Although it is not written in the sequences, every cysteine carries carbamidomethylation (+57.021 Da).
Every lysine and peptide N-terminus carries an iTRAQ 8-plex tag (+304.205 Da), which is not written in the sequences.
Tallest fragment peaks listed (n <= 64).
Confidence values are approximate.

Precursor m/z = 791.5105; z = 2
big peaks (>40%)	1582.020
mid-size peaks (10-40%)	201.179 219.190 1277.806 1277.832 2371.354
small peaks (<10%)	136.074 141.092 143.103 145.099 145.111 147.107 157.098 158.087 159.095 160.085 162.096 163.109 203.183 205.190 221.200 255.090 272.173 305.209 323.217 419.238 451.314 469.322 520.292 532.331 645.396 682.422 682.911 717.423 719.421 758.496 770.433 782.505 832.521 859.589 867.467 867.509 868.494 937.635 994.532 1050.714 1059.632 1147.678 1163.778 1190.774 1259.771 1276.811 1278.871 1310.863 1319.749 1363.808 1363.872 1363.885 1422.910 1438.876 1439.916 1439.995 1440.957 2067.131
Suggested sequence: SKLILFPR, 90%
Modifications: only the fixed ones; Chemical formula: C61[13C]14H128N18[15N]2O16; Calculated mass: 1581.0228 Da; Mass error: -10.3 ppm; Matched intensity: 35%; Cleavages seen: 6 of 7; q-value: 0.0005; Taxon: Mus musculus; Precursor neutral mass: 1581.006 Da
Assigned peaks:
  272.17 y2
  419.24 y3
  532.33 y4
  645.40 y5
  758.50 y6
  782.51 parent-H2O++
  937.64 b3
  1050.71 b4
  1163.78 b5
  1190.77 y7
  1310.86 b6
  1582.02 parent

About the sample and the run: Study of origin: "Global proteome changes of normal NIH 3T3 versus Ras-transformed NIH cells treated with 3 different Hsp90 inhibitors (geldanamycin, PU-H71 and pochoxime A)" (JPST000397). Sample: Mus musculus. Sample details: material: cultured fibroblast cells; time: 24 h treatment; medium: DMEM with 10% fetal bovine serum; mixed in run: normal NIH-3T3 and Ras-transformed NIH-3T3 cells treated with vehicle (DMSO), geldanamycin, PU-H71 or pochoxime A. Proteolysis: trypsin. Data acquired on TripleTOF 5600.